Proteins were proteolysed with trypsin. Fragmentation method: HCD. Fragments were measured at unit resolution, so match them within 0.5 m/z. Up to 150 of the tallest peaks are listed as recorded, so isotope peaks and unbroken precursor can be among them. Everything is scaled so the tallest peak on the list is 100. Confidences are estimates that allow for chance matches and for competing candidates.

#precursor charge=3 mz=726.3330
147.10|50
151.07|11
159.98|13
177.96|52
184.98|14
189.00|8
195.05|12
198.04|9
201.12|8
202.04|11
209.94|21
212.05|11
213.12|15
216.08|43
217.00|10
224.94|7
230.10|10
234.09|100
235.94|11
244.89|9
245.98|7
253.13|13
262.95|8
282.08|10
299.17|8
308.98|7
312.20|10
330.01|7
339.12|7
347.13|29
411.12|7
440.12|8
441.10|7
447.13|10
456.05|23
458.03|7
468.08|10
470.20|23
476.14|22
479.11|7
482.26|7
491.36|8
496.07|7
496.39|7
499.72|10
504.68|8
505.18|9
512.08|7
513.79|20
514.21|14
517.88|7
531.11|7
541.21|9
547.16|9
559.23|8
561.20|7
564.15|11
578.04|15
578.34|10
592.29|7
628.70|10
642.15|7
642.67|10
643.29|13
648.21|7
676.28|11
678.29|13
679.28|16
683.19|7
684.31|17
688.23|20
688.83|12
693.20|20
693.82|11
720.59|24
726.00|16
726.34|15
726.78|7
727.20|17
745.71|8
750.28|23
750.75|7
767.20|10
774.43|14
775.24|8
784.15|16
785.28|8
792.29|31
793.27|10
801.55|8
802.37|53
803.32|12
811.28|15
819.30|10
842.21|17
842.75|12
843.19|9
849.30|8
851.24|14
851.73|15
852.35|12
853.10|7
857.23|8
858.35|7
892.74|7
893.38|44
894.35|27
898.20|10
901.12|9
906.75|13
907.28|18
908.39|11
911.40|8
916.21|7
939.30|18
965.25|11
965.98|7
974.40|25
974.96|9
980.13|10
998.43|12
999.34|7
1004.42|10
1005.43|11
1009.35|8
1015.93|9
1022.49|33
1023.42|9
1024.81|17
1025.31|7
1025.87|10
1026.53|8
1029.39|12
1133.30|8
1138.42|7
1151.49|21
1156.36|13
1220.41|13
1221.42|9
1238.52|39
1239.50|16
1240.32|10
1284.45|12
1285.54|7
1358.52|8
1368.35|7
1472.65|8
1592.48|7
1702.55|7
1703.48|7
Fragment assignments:
147.10 y1 +K
234.09 y2 +S
347.13 y3 +L
476.14 y4 +E
678.29 y6 +SD
792.29 y7 +N
893.38 y8 +T
447.13 y8^2
1022.49 y9 +E
1151.49 y10 +E
1238.52 y11 +S
688.23 y12^2 +H
745.71 y13^2 +D
974.40 y17^2
230.10 b2 +KT
802.37 b7
470.20 b8^2 +H
1026.53 b9 +S
513.79 b9^2
1284.45 b11 +EE
693.20 b12^2 +T
750.28 b13^2 +N
851.24 b15^2 +SD
216.08 y2-H2O
1005.43 y9-NH3
1358.52 y12-NH3
1472.65 y13-H2O
213.12 b2-NH3
299.17 b3-H2O
504.68 b9-H2O^2
1138.42 b10-NH3
202.04 a2
911.40 a8
578.34 b10^2 or y15^3
1015.93 b18^2 or y18-H2O^2
720.59 prec-H2O^3
793.27 y7 iso1
803.32 b7 iso1
894.35 y8 iso1
1023.42 y9 iso1
1239.50 y11 iso1
1285.54 b11 iso1
Candidate sequences:
  KTSQLT[Formyl]DHSEETNSDELSK (moderate)
  KTS[Formyl]QLTDHSEETNSDELSK (very low)
Measured neutral mass: 2175.977 Da